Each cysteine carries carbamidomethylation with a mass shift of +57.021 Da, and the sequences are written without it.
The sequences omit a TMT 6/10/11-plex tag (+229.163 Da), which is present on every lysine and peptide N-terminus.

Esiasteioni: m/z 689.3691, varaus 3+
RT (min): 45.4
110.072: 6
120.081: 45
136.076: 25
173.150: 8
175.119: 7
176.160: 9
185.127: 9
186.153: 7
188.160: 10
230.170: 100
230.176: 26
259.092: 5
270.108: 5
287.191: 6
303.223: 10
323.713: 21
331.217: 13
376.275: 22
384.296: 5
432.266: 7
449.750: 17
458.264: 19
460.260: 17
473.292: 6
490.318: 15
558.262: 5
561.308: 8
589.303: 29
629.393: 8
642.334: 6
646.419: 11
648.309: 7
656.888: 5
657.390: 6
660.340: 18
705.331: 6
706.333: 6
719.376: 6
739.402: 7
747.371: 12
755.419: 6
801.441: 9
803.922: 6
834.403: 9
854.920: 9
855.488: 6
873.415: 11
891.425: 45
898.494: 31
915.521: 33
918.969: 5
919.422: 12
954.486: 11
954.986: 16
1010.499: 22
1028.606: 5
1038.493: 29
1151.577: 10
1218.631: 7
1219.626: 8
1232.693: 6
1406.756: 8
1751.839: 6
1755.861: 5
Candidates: {"TEEASSGFLPGDRNK": "very high"}
Chemical formula: C83[13C]8H146N22[15N]2O30 | Theoretical neutral mass: 2065.0846 Da | Precursor error: +0.4 ppm | Intensity explained: 72% | Backbone bonds with an ion: 12 of 14 | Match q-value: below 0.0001 | Protein: LIM domain only protein 7 (LMO7, Q8WWI1) | Taxon: Homo sapiens
Peak identities:
  376.275 y1 +K
  490.318 y2 +N
  646.419 y3 +R
  323.713 y3^2
  915.521 y6 +PGD
  458.264 y6^2
  1028.606 y7 +L
  1232.693 y9 +GF
  1406.756 y11 +SS
  739.402 y12^2 +A
  803.922 y13^2 +E
  331.217 b1 +T
  460.260 b2 +E
  589.303 b3 +E
  660.340 b4 +A
  747.371 b5 +S
  834.403 b6 +S
  891.425 b7 +G
  1038.493 b8 +F
  1151.577 b9 +L
  473.292 y2-NH3
  629.393 y3-NH3
  801.441 y5-NH3
  898.494 y6-NH3
  449.750 y6-NH3^2
  642.334 b4-H2O
  873.415 b7-H2O
  303.223 a1
  432.266 a2
  561.308 a3
  719.376 a5
  1010.499 a8
  259.092 int EE
  270.108 int PGD
  120.081 immonium F
  230.170 cleaved tag

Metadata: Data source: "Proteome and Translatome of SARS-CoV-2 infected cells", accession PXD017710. The sample is from Homo sapiens. The protease here was trypsin. The spectra come from Q Exactive HF, and fragmentation was by HCD.